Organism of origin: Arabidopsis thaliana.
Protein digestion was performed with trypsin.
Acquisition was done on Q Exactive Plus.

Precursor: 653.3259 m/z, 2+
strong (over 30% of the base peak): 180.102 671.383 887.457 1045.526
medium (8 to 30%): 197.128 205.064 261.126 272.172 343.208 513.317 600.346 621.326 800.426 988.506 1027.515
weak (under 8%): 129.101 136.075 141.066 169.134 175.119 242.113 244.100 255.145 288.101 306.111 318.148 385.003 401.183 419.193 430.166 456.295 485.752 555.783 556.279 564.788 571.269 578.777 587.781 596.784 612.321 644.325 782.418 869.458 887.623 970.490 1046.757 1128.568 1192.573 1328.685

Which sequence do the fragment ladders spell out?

A precursor at m/z 653.3259 with charge 2+ means a neutral mass of 1304.637 Da.

y series read C-terminus first; origin at water plus a proton (19.018):
y1 175.119: +156.101 = R
y2 272.172: +97.053 = P
y3 343.208: +71.036 = A
y4 456.295: +113.087 = L/I
y5 513.317: +57.022 = G
y6 600.346: +87.029 = S
y7 671.383: +71.037 = A
y8 800.426: +129.043 = E
y9 887.457: +87.031 = S
y10 988.506: +101.049 = T
y11 1045.526: +57.020 = G
y12 1192.573: +147.047 = M(+15.99)
From the last y ion to the intact peptide (MH+): 113.07 = L/I

b ladder, starting at 1.007 for a proton, read from the N-terminus:
b2 261.126: +260.119 = tentatively L/I + M(+15.99), or P + Y, order unknown
b3 318.148: +57.022 = G
b4 419.193: +101.045 = T

It matches IM[+15.9949]GTSEASGLAPR, which is 1304.639 Da by calculation. The steps do not tell L from I, so the letters chosen there are not shown by the ladders.

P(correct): 99%
Fragment assignments:
- 175.119: y1
- 197.128: b2-CH4SO
- 205.064: int M[+15.9949]G
- 255.145: y2-NH3
- 261.126: b2
- 272.172: y2
- 288.101: int M[+15.9949]GT-H2O
- 306.111: int M[+15.9949]GT
- 318.148: b3
- 343.208: y3
- 401.183: b4-H2O
- 419.193: b4
- 456.295: y4
- 485.752: y10-H2O++
- 513.317: y5
- 564.788: y12-CH4SO++
- 571.269: b6-CH4SO
- 587.781: y12-H2O++
- 596.784: y12++
- 600.346: y6
- 621.326: precursor-CH4SO++
- 644.325: precursor-H2O++
- 671.383: y7
- 782.418: y8-H2O
- 800.426: y8
- 887.457: y9
- 970.490: y10-H2O
- 988.506: y10
- 1027.515: y11-H2O
- 1045.526: y11
- 1128.568: y12-CH4SO
- 1192.573: y12